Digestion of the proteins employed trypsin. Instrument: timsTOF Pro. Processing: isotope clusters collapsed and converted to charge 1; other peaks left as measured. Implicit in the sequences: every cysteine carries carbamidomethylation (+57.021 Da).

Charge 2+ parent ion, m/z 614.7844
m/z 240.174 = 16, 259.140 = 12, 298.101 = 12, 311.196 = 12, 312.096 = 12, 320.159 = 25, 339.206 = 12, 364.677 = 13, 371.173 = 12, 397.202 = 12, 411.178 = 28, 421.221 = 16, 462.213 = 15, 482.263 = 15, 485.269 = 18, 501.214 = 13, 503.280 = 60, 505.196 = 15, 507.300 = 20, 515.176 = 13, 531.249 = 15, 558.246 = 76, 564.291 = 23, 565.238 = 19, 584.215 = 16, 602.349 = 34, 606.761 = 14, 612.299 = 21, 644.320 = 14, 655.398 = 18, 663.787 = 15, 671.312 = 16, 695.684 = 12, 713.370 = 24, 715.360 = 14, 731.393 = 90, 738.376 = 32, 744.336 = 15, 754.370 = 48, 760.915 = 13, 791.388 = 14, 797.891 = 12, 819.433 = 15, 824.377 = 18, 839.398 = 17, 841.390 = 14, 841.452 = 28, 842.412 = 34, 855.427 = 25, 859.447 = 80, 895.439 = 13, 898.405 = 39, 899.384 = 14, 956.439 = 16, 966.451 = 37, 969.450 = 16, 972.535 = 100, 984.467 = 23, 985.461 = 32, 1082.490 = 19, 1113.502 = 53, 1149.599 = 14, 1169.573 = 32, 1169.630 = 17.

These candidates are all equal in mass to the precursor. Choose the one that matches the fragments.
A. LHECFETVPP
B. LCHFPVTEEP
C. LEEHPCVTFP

Option: B; peptide: LCHFPVTEEP. Ion types: b and y; matched: 2 for A, 7 for B and 3 for C.

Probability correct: 99%
Assigned peaks:
558.246	b4
1113.502	b9
754.370	b6
966.451	b8-H2O
411.178	b3
855.427	b7
984.467	b8
671.312	y6